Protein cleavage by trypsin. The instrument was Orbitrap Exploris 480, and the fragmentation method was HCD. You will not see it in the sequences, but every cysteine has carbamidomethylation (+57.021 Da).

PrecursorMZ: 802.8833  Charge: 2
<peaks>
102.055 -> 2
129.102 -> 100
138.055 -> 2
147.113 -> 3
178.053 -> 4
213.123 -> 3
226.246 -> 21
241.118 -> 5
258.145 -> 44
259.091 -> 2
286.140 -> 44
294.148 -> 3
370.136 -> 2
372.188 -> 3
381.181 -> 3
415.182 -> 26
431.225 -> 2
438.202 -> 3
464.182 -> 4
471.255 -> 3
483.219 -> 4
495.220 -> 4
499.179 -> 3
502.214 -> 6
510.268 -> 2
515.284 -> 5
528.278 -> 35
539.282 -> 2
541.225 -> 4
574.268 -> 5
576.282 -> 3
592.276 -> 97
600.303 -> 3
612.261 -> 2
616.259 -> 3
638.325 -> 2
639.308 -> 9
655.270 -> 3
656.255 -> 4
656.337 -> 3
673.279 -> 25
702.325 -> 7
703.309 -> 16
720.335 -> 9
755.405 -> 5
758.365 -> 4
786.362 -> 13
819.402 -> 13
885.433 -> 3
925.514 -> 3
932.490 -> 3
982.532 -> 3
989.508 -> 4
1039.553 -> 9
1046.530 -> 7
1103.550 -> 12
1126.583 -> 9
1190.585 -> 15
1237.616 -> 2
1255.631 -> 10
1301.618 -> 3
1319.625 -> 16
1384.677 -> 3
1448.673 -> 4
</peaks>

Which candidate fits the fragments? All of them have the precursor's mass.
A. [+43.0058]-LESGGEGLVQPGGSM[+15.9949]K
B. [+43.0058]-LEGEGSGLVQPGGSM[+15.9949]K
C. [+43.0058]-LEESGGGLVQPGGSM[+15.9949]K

Answer: C
The b and y ions that match come to 17 for A, 17 for B and 22 for C.

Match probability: 0.85
Annotation:
| m/z | ion |
|---|---|
| 102.06 | imm E |
| 129.10 | a_1 |
| 147.11 | y_1 |
| 258.15 | a_2 |
| 259.09 | int. EE |
| 286.14 | b_2 |
| 294.15 | y_2 |
| 381.18 | y_3 |
| 415.18 | b_3 |
| 431.23 | y_5-CH4SO |
| 438.20 | y_4 |
| 495.22 | y_5 |
| 502.21 | b_4 |
| 528.28 | y_6-CH4SO |
| 541.23 | b_5-H2O |
| 574.27 | y_6-H2O |
| 592.28 | y_6 |
| 616.26 | b_6 |
| 655.27 | b_7-H2O |
| 656.34 | y_7-CH4SO |
| 673.28 | b_7 |
| 702.33 | y_7-H2O |
| 703.31 | y_7-NH3 |
| 720.34 | y_7 |
| 755.41 | y_8-CH4SO |
| 758.37 | a_8 |
| 786.36 | b_8 |
| 819.40 | y_8 |
| 885.43 | b_9 |
| 925.51 | y_10-CH4SO |
| 932.49 | y_9 |
| 982.53 | y_11-CH4SO |
| 989.51 | y_10 |
| 1039.55 | y_12-CH4SO |
| 1046.53 | y_11 |
| 1103.55 | y_12 |
| 1126.58 | y_13-CH4SO |
| 1190.59 | y_13 |
| 1255.63 | y_14-CH4SO |
| 1301.62 | y_14-H2O |
| 1319.63 | y_14 |
| 1384.68 | y_15-CH4SO |
| 1448.67 | y_15 |